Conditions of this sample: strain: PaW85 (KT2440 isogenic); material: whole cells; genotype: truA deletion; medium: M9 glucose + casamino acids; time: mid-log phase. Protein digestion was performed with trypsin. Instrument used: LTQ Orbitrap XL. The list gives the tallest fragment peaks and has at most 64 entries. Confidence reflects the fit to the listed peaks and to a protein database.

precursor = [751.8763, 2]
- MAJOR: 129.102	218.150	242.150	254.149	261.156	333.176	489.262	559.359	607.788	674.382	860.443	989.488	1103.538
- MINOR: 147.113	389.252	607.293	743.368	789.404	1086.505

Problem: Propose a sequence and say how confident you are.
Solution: ASIQNEADN(+0.98)GLKNK
Estimated confidence: 99%

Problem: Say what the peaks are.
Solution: y1 (147.113) | y2 (261.156) | y3 (389.252) | y5 (559.359) | y6 (674.382) | y7 (789.404) | y8 (860.443) | y9 (989.488) | y10 (1103.538) | y1-H2O (129.102) | y10-NH3 (1086.505) | y11-H2O^2 (607.293) | y11-NH3^2 (607.788) | b3-H2O (254.149) | parent-NH3^2 (743.368) | internal IQ (242.150)